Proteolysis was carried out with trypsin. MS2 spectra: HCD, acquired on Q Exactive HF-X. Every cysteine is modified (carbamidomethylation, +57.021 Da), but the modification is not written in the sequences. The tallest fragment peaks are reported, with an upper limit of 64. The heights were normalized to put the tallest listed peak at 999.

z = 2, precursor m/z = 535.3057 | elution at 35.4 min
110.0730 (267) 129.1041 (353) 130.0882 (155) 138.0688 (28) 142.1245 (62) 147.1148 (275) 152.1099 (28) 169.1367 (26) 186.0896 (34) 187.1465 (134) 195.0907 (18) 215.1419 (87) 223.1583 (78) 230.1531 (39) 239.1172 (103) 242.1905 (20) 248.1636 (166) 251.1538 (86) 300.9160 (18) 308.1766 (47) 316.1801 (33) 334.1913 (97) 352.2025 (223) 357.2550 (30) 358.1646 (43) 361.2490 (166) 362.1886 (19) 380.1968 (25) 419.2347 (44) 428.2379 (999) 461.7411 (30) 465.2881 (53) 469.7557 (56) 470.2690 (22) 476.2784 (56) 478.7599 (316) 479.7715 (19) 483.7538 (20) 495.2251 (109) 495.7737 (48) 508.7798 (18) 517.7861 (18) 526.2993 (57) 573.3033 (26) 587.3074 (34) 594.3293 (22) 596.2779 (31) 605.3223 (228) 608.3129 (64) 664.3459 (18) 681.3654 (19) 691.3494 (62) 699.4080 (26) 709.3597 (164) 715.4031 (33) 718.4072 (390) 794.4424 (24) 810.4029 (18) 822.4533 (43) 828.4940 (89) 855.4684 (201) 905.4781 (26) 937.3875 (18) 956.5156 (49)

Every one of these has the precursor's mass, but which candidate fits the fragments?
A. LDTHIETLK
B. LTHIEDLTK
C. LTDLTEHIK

B, namely LTHIEDLTK.

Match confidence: 0.99
Ion assignments:
428.2379  y7^2
718.4072  y6
129.1041  y1-H2O
478.7599  y8^2
147.1148  y1
110.0730  Imm-H
605.3223  y5
352.2025  b3
855.4684  y7
248.1636  y2
361.2490  y3
709.3597  b6
130.0882  y1-NH3
187.1465  a2
495.2251  int(HIED)
239.1172  int(TH)
334.1913  b3-H2O
215.1419  b2
251.1538  int(HI)
223.1583  int(HI-CO)
691.3494  b6-H2O
526.2993  p-H2O^2
476.2784  y4
469.7557  y8-H2O^2
465.2881  b4
956.5156  y8
419.2347  y7-H2O^2
822.4533  b7
358.1646  int(IED)
230.1531  y2-H2O
587.3074  y5-H2O
905.4781  b8-H2O
380.1968  int(HIE)
594.3293  b5
681.3654  a6
362.1886  int(HIE-H2O)